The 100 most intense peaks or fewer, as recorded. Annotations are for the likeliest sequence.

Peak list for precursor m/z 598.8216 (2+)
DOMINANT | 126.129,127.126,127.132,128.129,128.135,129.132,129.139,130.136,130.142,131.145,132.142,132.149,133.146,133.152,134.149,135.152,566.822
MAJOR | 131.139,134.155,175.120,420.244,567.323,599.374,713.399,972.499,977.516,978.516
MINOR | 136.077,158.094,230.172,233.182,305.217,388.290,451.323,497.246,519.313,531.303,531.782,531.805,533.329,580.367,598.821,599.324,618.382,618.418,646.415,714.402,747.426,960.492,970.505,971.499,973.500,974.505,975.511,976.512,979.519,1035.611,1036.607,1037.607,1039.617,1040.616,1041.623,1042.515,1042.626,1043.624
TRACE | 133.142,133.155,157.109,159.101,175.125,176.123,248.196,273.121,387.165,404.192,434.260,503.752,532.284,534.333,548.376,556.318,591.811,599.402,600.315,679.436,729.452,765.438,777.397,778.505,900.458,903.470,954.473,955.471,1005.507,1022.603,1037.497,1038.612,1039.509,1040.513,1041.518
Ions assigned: precursor-CH4SO^2+ 566.822, reporter 129.139, reporter 127.126, reporter 133.152, reporter 135.152, reporter 133.146, reporter 129.132, reporter 132.142, reporter 126.129, reporter 128.135, reporter 134.149, reporter 130.142, reporter 128.129, reporter 132.149, reporter 127.132, reporter 130.136, reporter 131.145, reporter 134.155, y1 175.120, reporter 131.139, precursor-CH4SO^2+ isotope 567.323, b1 420.244, y6-CH4SO 713.399, precursor^2+ 598.821, b2 533.329, b3 646.415, y6-CH4SO isotope 714.402, intact tag 305.217, a3 618.418, y1-NH3 158.094, precursor^2+ isotope 599.324, y6 777.397, reporter 133.155, b4-CH4SO 729.452, y3 404.192, y3-NH3 387.165, y5-CH4SO 600.315, reporter 133.142, y2-NH3 273.121, y1 isotope 176.123, y1-H2O 157.109, b2 isotope 534.333
Candidate peptides:
  (tmtpro)-DLLM(ox)NDR	confident
Mods: a TMTpro tag on the N-terminus and oxidation on M4
Calculated mass: 1195.6192 Da
Cleavages seen: 5 of 6
Neutral mass: 1195.629 Da
Residues the ladder does not order: N5-D6

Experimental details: The sample comes from Mus musculus. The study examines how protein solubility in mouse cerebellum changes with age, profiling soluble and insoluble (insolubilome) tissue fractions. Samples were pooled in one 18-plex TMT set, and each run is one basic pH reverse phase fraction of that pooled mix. Experimental condition: run type: fraction series; material: cerebellum; fraction: 54. The digest was prepared with trypsin. The spectra come from Orbitrap Exploris 480, and fragmentation was by HCD.